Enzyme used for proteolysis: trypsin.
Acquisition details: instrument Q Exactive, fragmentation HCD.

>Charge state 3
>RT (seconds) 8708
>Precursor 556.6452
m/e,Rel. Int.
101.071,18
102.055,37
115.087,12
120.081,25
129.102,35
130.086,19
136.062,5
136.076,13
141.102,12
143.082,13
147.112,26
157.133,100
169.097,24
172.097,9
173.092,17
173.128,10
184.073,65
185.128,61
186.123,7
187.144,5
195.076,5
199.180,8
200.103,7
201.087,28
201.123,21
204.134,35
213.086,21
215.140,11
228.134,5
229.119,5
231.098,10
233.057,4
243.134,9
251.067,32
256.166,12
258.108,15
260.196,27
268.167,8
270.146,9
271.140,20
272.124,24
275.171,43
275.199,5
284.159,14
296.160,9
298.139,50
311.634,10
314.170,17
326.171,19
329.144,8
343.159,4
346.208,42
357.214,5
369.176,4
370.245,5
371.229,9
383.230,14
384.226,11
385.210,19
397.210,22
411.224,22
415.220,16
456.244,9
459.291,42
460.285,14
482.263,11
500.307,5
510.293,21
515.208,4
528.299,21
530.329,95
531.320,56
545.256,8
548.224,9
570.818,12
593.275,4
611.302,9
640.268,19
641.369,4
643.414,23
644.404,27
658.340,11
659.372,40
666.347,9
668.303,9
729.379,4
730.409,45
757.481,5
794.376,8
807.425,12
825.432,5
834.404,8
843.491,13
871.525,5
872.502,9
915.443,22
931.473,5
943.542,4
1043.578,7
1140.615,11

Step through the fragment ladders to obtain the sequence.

In neutral form, the 3+ precursor at m/z 556.6452 has a mass of 1666.914 Da.

y ladder, read from the C-terminal end, beginning with water plus a proton (19.018):
y1 147.112: +128.094 = K
y2 204.134: +57.022 = G
y3 275.171: +71.037 = A
y4 346.208: +71.037 = A
y5 459.291: +113.083 = L/I
y6 530.329: +71.038 = A
y7 659.372: +129.043 = E
y8 730.409: +71.037 = A
y9 843.491: +113.082 = L/I
y11 1043.578: +200.087 = a gap that fits A + E (order open)
y12 1140.615: +97.037 = P
Difference between MH+ and the last y ion: 527.31 = a gap of unknown composition

Beginning at a proton (1.007), read the b ions from the N-terminus:
b2 185.128: +184.121 = a gap that fits A + L/I (order open)
b3 314.170: +129.042 = E
b4 415.220: +101.050 = T
b5 528.299: +113.079 = L/I
b(n) 825.432: +297.133 = a gap of unknown composition

From these steps alone: (184.121 Da)ETLP(200.087 Da)LAEALAAGK. L is written for L/I.

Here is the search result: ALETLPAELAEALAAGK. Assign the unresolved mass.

Gap 184.121 -> AL (184.121)
Gap 200.087 -> AE (200.080)
Total: 1666.914 Da calculated, 1666.914 Da from the precursor.

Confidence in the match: 99%
Peak annotations: 102.055 (immonium E); 129.102 (y1-H2O+); 130.086 (y1-NH3+); 147.112 (y1+); 157.133 (a2+); 185.128 (b2+); 186.123 (y2-H2O+); 200.103 (AAG internal); 204.134 (y2+); 256.166 (ALA internal); 272.124 (AEA internal); 275.171 (y3+); 296.160 (b3-H2O+); 298.139 (PAE internal); 314.170 (b3+); 346.208 (y4+); 383.230 (TLPA internal); 385.210 (AELA internal); 397.210 (b4-H2O+); 411.224 (LPAE internal); 415.220 (b4+); 459.291 (y5+); 482.263 (PAELA internal); 500.307 (a5+); 510.293 (b5-H2O+); 528.299 (b5+); 530.329 (y6+); 570.818 (y12++); 611.302 (PAELAE internal); 641.369 (y7-H2O+); 659.372 (y7+); 730.409 (y8+); 807.425 (b8-H2O+); 825.432 (b8+); 843.491 (y9+); 1043.578 (y11+); 1140.615 (y12+)